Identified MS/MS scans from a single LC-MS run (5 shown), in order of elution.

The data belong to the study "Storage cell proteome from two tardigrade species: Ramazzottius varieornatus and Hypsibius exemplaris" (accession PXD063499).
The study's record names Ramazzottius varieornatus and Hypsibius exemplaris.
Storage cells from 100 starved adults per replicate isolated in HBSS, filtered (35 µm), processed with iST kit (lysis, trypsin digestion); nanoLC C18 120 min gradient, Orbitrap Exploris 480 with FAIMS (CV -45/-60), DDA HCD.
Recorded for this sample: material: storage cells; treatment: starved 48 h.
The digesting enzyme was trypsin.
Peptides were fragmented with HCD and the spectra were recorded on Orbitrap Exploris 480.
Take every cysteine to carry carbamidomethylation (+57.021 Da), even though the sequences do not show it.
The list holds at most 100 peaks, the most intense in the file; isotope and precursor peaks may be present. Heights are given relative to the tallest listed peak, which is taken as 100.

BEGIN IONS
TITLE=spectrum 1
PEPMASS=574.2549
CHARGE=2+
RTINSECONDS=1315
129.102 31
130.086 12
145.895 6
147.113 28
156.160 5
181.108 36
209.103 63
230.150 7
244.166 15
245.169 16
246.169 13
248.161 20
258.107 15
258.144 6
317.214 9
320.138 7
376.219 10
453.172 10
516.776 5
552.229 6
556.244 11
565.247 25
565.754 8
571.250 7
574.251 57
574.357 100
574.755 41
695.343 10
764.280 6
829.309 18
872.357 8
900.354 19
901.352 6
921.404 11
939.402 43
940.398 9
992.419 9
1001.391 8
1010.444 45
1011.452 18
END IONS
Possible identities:
- HAEDTW[Dioxidation]GATK, probability 90%
Fragment annotation: y1-H2O+ 129.102, y1-NH3+ 130.086, y1+ 147.113, a2+ 181.108, b2+ 209.103, y2-H2O+ 230.150, y2+ 248.161, b3-H2O+ 320.138, y4+ 376.219, b4+ 453.172, p-H2O++ 565.247, p-H2O++ M+1 565.754, p++ 574.251, p++ M+1 574.755, y6+ 695.343, b7+ 829.309, a8+ 872.357, b8+ 900.354, b8+ M+1 901.352, y8-H2O+ 921.404, y8+ 939.402, y8+ M+1 940.398, y9-H2O+ 992.419, b9+ 1001.391, y9+ 1010.444, y9+ M+1 1011.452

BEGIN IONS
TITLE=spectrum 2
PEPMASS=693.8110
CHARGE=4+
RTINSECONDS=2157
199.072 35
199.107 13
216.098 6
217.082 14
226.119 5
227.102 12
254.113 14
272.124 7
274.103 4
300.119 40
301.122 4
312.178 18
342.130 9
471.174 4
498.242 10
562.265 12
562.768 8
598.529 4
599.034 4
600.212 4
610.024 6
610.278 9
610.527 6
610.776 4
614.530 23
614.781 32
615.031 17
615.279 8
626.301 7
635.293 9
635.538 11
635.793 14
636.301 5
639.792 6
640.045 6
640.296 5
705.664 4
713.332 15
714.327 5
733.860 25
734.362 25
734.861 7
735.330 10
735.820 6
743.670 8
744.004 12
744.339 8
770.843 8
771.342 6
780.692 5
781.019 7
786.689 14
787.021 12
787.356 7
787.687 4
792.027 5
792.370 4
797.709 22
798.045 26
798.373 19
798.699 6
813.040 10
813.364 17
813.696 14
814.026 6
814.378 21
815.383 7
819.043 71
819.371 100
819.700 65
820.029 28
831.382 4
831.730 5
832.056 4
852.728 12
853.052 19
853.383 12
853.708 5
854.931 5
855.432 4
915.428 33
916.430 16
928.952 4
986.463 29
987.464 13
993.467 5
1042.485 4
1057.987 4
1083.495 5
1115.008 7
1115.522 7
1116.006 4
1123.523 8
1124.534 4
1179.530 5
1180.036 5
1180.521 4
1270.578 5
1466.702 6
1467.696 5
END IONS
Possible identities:
- N[Deamidated]TTPEDEEM[Oxidation]NKPVFHATTSQGEHR, probability 90%
Fragment annotation: b2-H2O+ 199.072, TP internal 199.107, SQ internal 216.098, b2+ 217.082, PE internal 227.102, b3-H2O+ 300.119, b3-H2O+ M+1 301.122, y2+ 312.178, PED internal 342.130, PEDE internal 471.174, y4+ 498.242, y10++ 562.265, y10++ M+1 562.768, PEDEE internal 600.212, y21++++ 614.530, y21++++ M+1 614.781, y21++++ M+2 615.031, y21++++ M+3 615.279, y5+ 626.301, y11++ 635.793, y11++ M+1 636.301, y22++++ 639.792, y22++++ M+1 640.045, y22++++ M+2 640.296, y6+ 713.332, y13++ 733.860, y13++ M+1 734.362, y13++ M+2 734.861, y19+++ 743.670, y19+++ M+1 744.004, y19+++ M+2 744.339, y20+++ 786.689, y20+++ M+1 787.021, y20+++ M+2 787.356, y20+++ M+3 787.687, y7+ 814.378, y7+ M+1 815.383, y21+++ 819.043, y21+++ M+1 819.371, y21+++ M+2 819.700, y21+++ M+3 820.029, y22+++ 852.728, y15++ 854.931, y15++ M+1 855.432, y8+ 915.428, y8+ M+1 916.430, y9+ 986.463, y9+ M+1 987.464, y19++ 1115.008, y10+ 1123.523, y10+ M+1 1124.534, y20++ 1179.530, y20++ M+1 1180.036, y11+ 1270.578, y13+ 1466.702, y13+ M+1 1467.696

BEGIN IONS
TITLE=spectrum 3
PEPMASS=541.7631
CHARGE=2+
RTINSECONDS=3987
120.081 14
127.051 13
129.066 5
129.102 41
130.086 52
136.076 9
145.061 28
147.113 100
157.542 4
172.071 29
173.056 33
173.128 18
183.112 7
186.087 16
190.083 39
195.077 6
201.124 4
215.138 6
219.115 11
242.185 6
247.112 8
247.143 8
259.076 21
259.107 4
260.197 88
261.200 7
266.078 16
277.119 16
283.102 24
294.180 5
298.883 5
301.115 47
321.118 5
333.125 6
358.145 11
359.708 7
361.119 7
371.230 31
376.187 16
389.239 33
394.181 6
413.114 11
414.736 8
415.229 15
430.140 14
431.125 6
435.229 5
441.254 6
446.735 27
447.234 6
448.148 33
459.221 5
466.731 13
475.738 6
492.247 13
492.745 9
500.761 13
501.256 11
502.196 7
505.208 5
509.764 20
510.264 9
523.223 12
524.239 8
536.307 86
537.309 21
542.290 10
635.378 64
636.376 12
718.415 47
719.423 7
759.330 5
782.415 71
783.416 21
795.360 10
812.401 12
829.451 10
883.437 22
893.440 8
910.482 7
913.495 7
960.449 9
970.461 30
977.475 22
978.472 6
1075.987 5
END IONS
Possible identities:
- N[Deamidated]GQM[Oxidation]VFEIK, probability 98%
Fragment annotation: imm. F 120.081, y1-H2O+ 129.102, y1-NH3+ 130.086, a2+ 145.061, y1+ 147.113, b2+ 173.056, GQ internal 186.087, M[Oxidation]V-CO internal 219.115, y2-H2O+ 242.185, M[Oxidation]V internal 247.112, VF internal 247.143, FE-H2O internal 259.107, y2+ 260.197, y2+ M+1 261.200, FE internal 277.119, b3-H2O+ 283.102, b3+ 301.115, GQM[Oxidation] internal 333.125, y3-H2O+ 371.230, VFE internal 376.187, y3+ 389.239, M[Oxidation]VF internal 394.181, b4-H2O+ 430.140, b4-NH3+ 431.125, y7-H2O++ 446.735, y7-H2O++ M+1 447.234, b4+ 448.148, y8-NH3++ 475.738, p-CH4SO++ 509.764, p-CH4SO++ M+1 510.264, M[Oxidation]VFE internal 523.223, y4+ 536.307, y4+ M+1 537.309, y5+ 635.378, y5+ M+1 636.376, y6-CH4SO+ 718.415, y6-CH4SO+ M+1 719.423, b7-CH4SO+ 759.330, y6+ 782.415, y6+ M+1 783.416, y7-NH3+ 893.440

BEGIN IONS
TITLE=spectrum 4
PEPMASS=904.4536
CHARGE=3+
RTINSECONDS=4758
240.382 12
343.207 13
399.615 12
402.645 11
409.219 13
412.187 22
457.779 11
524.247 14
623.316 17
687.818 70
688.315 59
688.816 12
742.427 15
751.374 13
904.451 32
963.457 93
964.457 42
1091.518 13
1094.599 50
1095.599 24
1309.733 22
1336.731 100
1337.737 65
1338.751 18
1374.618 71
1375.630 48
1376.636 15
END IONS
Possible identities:
- VFLRPEPPSAIEPGEQPDQVDAYR isolated at M+1, probability 90%
Fragment annotation: y3+ 409.219, PGEQ internal 412.187, y4+ 524.247, y5+ 623.316, y12++ 687.818, y12++ M+1 688.315, y12++ M+2 688.816, b6+ 742.427, y6+ 751.374, y8+ 963.457, y8+ M+1 964.457, y9+ 1091.518, b10+ 1094.599, b10+ M+1 1095.599, b12+ 1336.731, b12+ M+1 1337.737, b12+ M+2 1338.751, y12+ 1374.618, y12+ M+1 1375.630, y12+ M+2 1376.636

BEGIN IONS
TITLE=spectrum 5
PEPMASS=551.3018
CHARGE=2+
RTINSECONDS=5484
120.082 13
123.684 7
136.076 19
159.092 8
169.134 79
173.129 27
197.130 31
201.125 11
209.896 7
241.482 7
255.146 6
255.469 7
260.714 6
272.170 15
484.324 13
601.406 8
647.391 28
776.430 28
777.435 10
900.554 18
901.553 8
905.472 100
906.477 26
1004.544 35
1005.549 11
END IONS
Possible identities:
- PVEEYVLPR, probability 99%
Fragment annotation: imm. Y 136.076, a2+ 169.134, b2+ 197.130, y2-NH3+ 255.146, y2+ 272.170, y4+ 484.324, y5+ 647.391, y6+ 776.430, y6+ M+1 777.435, y7+ 905.472, y7+ M+1 906.477, y8+ 1004.544, y8+ M+1 1005.549